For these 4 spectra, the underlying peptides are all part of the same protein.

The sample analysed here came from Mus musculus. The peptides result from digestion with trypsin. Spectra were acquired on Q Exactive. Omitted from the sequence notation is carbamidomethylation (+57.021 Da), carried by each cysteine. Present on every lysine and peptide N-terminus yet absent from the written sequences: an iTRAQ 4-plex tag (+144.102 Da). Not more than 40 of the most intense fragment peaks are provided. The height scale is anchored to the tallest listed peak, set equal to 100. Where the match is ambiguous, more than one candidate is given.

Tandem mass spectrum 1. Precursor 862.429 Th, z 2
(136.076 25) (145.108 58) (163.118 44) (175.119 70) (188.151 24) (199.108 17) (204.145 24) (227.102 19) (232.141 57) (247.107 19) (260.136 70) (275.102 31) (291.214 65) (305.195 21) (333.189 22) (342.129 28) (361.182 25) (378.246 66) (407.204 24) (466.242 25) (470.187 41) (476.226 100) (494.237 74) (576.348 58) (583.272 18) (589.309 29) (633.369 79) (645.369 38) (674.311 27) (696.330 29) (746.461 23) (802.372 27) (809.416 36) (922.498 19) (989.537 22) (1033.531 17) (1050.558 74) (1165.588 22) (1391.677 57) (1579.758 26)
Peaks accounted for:
ion	m/z
y1 +R	175.12
y5	696.33
y6 +L	809.42
y7 +I	922.50
y8 +Q	1050.56
y9 +D	1165.59
y11 +PE	1391.68
b1 +S	232.14
b2 +T	333.19
b5 +PED	674.31
b6 +Q	802.37
y8-NH3	1033.53
a1	204.15
a2	305.20
PED internal	342.13
PEDQ internal	470.19
PEDQI internal	583.27
Y immonium	136.08
intact tag	145.11
Leading candidate: STPEDQILYQTER
Posterior probability: 99%

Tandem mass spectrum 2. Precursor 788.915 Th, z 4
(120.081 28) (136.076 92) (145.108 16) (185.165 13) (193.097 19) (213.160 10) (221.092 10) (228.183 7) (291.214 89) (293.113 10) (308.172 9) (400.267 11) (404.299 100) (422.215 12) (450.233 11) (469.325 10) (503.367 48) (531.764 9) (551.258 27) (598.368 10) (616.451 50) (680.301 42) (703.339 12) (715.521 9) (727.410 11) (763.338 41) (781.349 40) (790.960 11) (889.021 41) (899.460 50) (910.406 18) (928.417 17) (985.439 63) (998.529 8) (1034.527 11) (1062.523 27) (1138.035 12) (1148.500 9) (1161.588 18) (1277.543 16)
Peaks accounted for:
ion	m/z
y1 +K	291.21
y2 +L	404.30
y3 +V	503.37
y4 +L	616.45
y5 +V	715.52
y11(2+)	790.96
y13(2+) +PV	889.02
b1 +Y	308.17
b2 +N	422.22
b3 +E	551.26
b4 +E	680.30
b5 +T	781.35
b6 +F	928.42
b7 +G	985.44
b8 +Y	1148.50
b9 +E	1277.54
b17(2+)	1138.04
b5-H2O	763.34
b6-H2O	910.41
VL-CO internal	185.17
GY-CO internal	193.10
VL internal	213.16
GY internal	221.09
YE internal	293.11
PVK internal	469.33
PVKE internal	598.37
PVKEE internal	727.41
F immonium	120.08
Y immonium	136.08
intact tag	145.11
Leading candidate: YNEETFGYEVPVKEEGDYVLVLK
Posterior probability: 99%

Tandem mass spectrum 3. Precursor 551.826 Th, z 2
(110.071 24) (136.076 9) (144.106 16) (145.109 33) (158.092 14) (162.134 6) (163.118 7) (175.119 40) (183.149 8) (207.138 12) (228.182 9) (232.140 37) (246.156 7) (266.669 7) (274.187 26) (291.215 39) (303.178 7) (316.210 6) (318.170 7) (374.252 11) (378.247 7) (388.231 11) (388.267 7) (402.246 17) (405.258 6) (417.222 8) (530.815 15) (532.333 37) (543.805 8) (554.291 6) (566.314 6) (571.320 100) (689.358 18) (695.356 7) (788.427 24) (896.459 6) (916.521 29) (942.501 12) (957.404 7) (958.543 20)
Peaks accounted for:
ion	m/z
y1 +R	175.12
y2 +G	232.14
y5 +PLE	571.32
b2 +KD	532.33
y1-NH3	158.09
y5-NH3	554.29
intact tag	145.11
Leading candidate: KDPLEGR
Posterior probability: 85%

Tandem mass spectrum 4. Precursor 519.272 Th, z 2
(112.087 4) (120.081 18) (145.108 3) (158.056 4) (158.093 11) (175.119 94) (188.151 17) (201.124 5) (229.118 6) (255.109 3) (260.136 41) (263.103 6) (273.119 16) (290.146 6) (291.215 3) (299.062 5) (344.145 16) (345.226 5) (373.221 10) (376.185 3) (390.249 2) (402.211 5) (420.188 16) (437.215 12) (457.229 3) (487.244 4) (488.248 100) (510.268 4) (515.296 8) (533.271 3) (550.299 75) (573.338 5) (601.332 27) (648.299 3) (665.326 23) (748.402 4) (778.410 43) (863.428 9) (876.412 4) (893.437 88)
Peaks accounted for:
ion	m/z
y1 +R	175.12
y2 +D	290.15
y3 +F	437.22
y4 +I	550.30
y5 +D	665.33
y6 +L	778.41
b1 +D	260.14
b2 +L	373.22
b3 +D	488.25
b4 +I	601.33
b5 +F	748.40
b6 +D	863.43
y1-NH3	158.09
y2-NH3	273.12
y3-NH3	420.19
y4-NH3	533.27
y5-NH3	648.30
a2	345.23
a4	573.34
p-H2O(2+)	510.27
LD-CO internal	201.12
LD internal	229.12
FD internal	263.10
DIF internal	376.19
R-NH3 immonium	112.09
F immonium	120.08
intact tag	145.11
Leading candidate: DLDIFDR
Posterior probability: 99%

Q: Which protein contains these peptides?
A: Malectin (Mlec, Q6ZQI3).

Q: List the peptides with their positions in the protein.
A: KDPLEGR (68-74), STPEDQILYQTER (90-102), YNEETFGYEVPVKEEGDYVLVLK (103-125), DLDIFDR (151-157).

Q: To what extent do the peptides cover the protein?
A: Out of 291 residues, 50; that is 17%.